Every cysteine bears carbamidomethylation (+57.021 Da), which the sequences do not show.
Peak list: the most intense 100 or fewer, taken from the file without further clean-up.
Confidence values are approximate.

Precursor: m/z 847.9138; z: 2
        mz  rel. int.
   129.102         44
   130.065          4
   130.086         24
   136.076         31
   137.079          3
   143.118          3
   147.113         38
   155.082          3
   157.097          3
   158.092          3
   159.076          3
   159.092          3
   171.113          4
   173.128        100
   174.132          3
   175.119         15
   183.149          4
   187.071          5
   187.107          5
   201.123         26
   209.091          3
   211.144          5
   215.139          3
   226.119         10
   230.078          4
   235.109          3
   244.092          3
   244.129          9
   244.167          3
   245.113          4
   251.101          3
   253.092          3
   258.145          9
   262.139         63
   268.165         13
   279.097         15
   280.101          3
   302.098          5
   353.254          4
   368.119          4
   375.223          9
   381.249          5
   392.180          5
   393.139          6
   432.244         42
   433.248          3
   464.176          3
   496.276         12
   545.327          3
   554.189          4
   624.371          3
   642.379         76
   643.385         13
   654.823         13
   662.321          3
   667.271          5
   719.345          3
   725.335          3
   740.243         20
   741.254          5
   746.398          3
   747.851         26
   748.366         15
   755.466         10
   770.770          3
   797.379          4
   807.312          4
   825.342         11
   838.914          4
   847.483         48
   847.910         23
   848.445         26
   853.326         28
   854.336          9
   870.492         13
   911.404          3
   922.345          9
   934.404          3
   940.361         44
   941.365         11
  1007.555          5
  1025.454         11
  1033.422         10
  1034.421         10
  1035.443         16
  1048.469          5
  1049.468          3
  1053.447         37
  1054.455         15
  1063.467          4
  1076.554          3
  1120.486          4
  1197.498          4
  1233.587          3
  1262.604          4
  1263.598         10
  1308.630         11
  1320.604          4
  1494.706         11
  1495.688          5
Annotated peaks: y1 147.113 | y2 262.139 | y3 375.223 | y4 432.244 | y5 545.327 | y6 642.379 | y7 755.466 | y8 870.492 | y9 1007.555 | y12 1308.630 | y12²⁺ 654.823 | y13²⁺ 719.345 | y14 1494.706 | y14²⁺ 747.851 | b2 201.123 | b3 258.145 | b8 825.342 | b9 940.361 | b10 1053.447 | b13 1320.604 | y1-H2O 129.102 | y1-NH3 130.086 | y2-H2O 244.129 | y2-NH3 245.113 | y6-H2O 624.371 | b9-H2O 922.345 | b10-H2O 1035.443 | a2 173.128 | a10 1025.454 | prec-H2O²⁺ 838.914 | prec²⁺ 847.910 | IG-CO internal 143.118 | VG internal 157.097 | GE-CO internal 159.076 | IG internal 171.113 | IP-CO internal 183.149 | GE internal 187.071 | IP internal 211.144 | GEG internal 244.092 | DH internal 253.092 | PIG internal 268.165 | GED internal 302.098 | DHD internal 368.119 | IPIG internal 381.249 | PIGID internal 496.276 | a2+i 174.132 | y4+i 433.248 | y6+i 643.385 | b9+i 941.365 | b10+i 1054.455
Proposed sequence: TVGEGEDHDIPIGIDK
ID confidence: 99%
Mods: none | Elemental formula: C72H115N19O28 | Theoretical neutral mass: 1693.8159 Da | Error: -1.7 ppm | Explained intensity: 68% | Protein match: Peptidyl-prolyl cis-trans isomerase FKBP5 (FKBP5, Q13451) | Protein positions: 189-204 | Precursor neutral mass: 1693.813 Da

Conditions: Organism: Homo sapiens. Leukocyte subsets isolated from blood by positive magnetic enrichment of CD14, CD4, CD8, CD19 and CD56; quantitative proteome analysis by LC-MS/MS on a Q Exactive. Sample conditions: clinical group: rheumatoid arthritis; material: CD14+ monocytes; treatment: tocilizumab; time: 4 months; method: LC-MS/MS Q Exactive. Precursors were fragmented using HCD.